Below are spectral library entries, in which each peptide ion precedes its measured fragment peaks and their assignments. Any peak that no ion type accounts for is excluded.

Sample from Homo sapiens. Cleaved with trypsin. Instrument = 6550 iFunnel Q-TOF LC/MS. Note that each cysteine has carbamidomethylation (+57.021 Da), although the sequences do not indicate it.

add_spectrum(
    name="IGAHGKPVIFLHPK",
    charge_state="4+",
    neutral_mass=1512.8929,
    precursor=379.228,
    peakList=[(110.068,44,"immonium H"),(120.079,162,"immonium F"),(130.085,89,"y1-NH3"),(143.117,107,"a2"),(147.113,294,"y1"),(171.113,121,"b2"),(226.154,162,"y2-H2O"),(242.150,134,"b3"),(244.162,363,"y2"),(282.665,100,"b6(2+)"),(321.187,142,"y5(2+)"),(424.924,50,"y11(3+)"),(467.608,1000,"y13(3+)"),(475.792,127,"y8(2+)"),(494.310,164,"y4"),(510.804,183,"b10(2+)"),(567.338,64,"b11(2+)"),(568.344,159,"y10(2+)"),(641.371,185,"y5"),(754.453,113,"y6")]
)
Confidence in the match: 0.90

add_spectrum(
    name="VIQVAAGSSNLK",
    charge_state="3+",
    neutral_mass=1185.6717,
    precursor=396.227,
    peakList=[(101.070,291,"immonium Q"),(147.111,148,"y1"),(185.165,201,"a2"),(213.158,213,"b2"),(222.131,156,"y4-H2O(2+)"),(260.191,143,"y2"),(265.646,216,"y5-H2O(2+)"),(294.161,305,"y6-H2O(2+)"),(303.159,101,"y6(2+)"),(338.681,460,"y7(2+)"),(341.215,637,"b3"),(390.224,166,"p-H2O(3+)"),(440.281,1000,"b4"),(461.272,255,"y4"),(478.760,273,"y10-H2O(2+)"),(487.767,104,"y10(2+)"),(511.319,731,"b5"),(548.307,237,"y5"),(605.322,675,"y6"),(658.346,233,"y7-H2O"),(659.338,134,"y7-NH3"),(676.362,619,"y7")]
)
Confidence in the match: 0.90

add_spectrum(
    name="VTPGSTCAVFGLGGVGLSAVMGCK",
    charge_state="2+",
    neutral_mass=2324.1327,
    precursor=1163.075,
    peakList=[(147.113,95,"y1"),(355.193,139,"b4"),(364.161,171,"y3"),(574.229,97,"internal PGSTCA"),(703.299,95,"b7"),(752.346,65,"y7"),(756.331,74,"b8-H2O"),(873.406,202,"b9"),(922.453,120,"y9"),(1002.454,98,"b10-H2O"),(1020.471,80,"b10"),(1054.514,134,"y22-NH3(2+)"),(1063.012,1000,"y22(2+)"),(1077.518,488,"b11"),(1113.528,106,"y23(2+)"),(1135.555,384,"y12"),(1190.579,189,"b12"),(1229.590,91,"b13-H2O"),(1231.602,56,"y13-NH3"),(1247.606,91,"b13"),(1305.658,164,"y14"),(1452.748,55,"y15")]
)
Confidence in the match: 0.99

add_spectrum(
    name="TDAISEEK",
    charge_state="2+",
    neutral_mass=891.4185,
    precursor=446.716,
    peakList=[(147.111,44,"y1"),(199.071,91,"b2-H2O"),(217.081,1000,"b2"),(258.143,39,"y2-H2O"),(276.152,90,"y2"),(288.118,271,"b3"),(303.158,27,"y5(2+)"),(373.209,39,"a4"),(383.189,53,"b4-H2O"),(387.183,22,"y3-H2O"),(401.206,52,"b4"),(437.707,264,"p-H2O(2+)"),(460.239,84,"a5"),(488.237,43,"b5"),(492.229,281,"y4"),(605.314,103,"y5"),(676.349,584,"y6"),(728.311,47,"b7-H2O"),(773.365,53,"y7-H2O")]
)
Confidence in the match: 0.99

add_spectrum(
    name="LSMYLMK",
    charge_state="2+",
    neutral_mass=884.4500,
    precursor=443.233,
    peakList=[(104.051,32,"immonium M"),(147.114,616,"y1"),(173.126,530,"a2"),(201.122,661,"b2"),(278.150,353,"y2"),(314.148,84,"b3-H2O"),(343.171,59,"y5(2+)"),(382.143,145,"internal SMY"),(391.238,143,"y3"),(434.726,148,"p-NH3(2+)"),(554.297,319,"y4"),(685.338,636,"y5"),(739.353,99,"b6"),(755.359,76,"y6-NH3"),(772.368,1000,"y6")]
)
Confidence in the match: 0.99